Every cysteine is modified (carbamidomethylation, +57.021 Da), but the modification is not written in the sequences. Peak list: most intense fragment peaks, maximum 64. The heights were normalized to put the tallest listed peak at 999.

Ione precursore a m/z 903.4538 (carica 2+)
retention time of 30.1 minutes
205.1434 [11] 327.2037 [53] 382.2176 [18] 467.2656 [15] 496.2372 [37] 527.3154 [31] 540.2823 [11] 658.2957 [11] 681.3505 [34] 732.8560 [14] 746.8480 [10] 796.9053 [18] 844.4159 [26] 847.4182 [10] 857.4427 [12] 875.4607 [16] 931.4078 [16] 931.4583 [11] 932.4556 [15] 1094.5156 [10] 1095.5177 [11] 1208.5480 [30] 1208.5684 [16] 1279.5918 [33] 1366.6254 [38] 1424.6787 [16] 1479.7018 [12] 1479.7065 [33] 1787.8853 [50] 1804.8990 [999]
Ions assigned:
m/z 327.20: b(3)
m/z 1366.63: y(12)
m/z 496.24: y(4)
m/z 681.35: y(6)
m/z 1279.59: y(11)
m/z 1479.71: y(13)
m/z 527.32: b(5)
m/z 844.42: y(7)
m/z 796.91: y(14)^2+
m/z 875.46: b(8)
m/z 1208.57: y(10)
m/z 857.44: b(8)-18
m/z 931.46: y(8)
m/z 1095.52: y(9) isotope
m/z 1094.52: y(9)
Ranking: {"NVLLSANYSYGKDAYK": 0.99}
Mods: none; Chemical formula: C82H124N20O26; Calculated monoisotopic mass: 1804.8996 Da; Precursor mass error: -3.6 ppm; Protein match: Beta-barrel porin type 2 (CCNA_00162, A0A0H3C3X1); Residues: 349-364; Taxon: Caulobacter vibrioides; Measured neutral mass: 1804.893 Da; Order taken from the database: N1-V2, G11-K12, D13-K16

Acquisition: Source species: Caulobacter vibrioides NA1000. Experimental condition: strain: NA1000; medium: PYE. Digested with trypsin. Spectra were acquired on timsTOF Pro.